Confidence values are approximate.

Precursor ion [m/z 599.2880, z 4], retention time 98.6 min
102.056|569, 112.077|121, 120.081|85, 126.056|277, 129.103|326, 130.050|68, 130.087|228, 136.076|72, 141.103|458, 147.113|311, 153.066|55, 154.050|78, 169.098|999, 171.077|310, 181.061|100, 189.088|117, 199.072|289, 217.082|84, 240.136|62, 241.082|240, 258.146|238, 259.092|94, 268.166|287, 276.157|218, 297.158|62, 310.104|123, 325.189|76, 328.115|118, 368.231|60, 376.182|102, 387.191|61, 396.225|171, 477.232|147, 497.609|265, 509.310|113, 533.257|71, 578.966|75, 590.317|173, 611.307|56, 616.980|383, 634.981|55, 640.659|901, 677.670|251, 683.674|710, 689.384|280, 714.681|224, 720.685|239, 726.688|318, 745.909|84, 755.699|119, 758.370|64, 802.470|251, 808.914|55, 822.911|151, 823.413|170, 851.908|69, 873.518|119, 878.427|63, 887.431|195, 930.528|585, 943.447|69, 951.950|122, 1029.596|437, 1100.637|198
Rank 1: ESEEANEDLRRSFNALQEEK [near certain]
Elemental formula: C98H156N30O40
Monoisotopic mass: 2393.1095 Da
Order not fixed by the main ion series: E7-D8, L9-L16, Q17-E18
Annotated peaks: 640.659 [y16+++]; 683.674 [y17+++]; 102.056 [a1]; 616.980 [y15+++]; 129.103 [y1-H2O]; 726.688 [y18+++]; 147.113 [y1]; 199.072 [b2-H2O]; 497.609 [y12+++]; 258.146 [y2-H2O]; 130.087 [y1-NH3]; 276.157 [y2]; 755.699 [y19+++]; 328.115 [b3-H2O]; 189.088 [a2]; 120.081 [imm. F]; 217.082 [b2]; 745.909 [y12++]; 578.966 [y14+++]; 533.257 [y4]; 387.191 [y3-H2O]

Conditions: Derived from Homo sapiens. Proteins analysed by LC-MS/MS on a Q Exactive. Sample details: method: Q Exactive, LC-MS/MS. Peptides were produced with trypsin as the protease. Peptides were fragmented with HCD.